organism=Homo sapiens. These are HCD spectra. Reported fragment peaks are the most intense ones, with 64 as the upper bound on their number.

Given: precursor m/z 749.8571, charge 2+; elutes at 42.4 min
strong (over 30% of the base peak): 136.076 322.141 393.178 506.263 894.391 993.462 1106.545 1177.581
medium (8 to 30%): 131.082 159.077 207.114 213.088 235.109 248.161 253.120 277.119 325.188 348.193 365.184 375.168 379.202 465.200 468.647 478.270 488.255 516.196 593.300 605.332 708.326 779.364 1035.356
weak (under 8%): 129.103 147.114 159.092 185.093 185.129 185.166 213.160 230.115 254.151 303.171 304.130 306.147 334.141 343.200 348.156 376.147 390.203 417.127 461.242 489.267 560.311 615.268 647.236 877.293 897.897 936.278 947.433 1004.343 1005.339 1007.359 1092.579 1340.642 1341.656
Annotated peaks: y1-18 = 129.103; a2 = 131.082; Imm-Y = 136.076; y1 = 147.114; b2 = 159.077; internal-AL = 185.129; internal-LV-28 = 185.166; internal-AY-28 = 207.114; internal-LV = 213.160; internal-AY = 235.109; y2 = 248.161; b3-18 = 304.130; internal-AYA = 306.147; b3 = 322.141; internal-YAL = 348.193; a4 = 365.184; b4-18 = 375.168; y3 = 379.202; b4 = 393.178; internal-DADD = 417.127; y4-17 = 461.242; y4 = 478.270; b5-18 = 488.255; b5 = 506.263; y5 = 593.300; b6 = 605.332; y6 = 708.326; y7 = 779.364; y8 = 894.391; y9 = 993.462; y10 = 1106.545; y11 = 1177.581; y12 = 1340.642; y12 isotope = 1341.656
Likeliest peptide: SAYALVDADDVMTK
Confidence: very high
PTMs: none; Chemical formula: C64H103N15O24S; Theoretical neutral mass: 1497.7021 Da; Backbone bonds with an ion: 12 of 13; Protein: Parathyroid hormone/parathyroid hormone-related peptide receptor (PTH1R, Q03431); Measured neutral mass: 1497.700 Da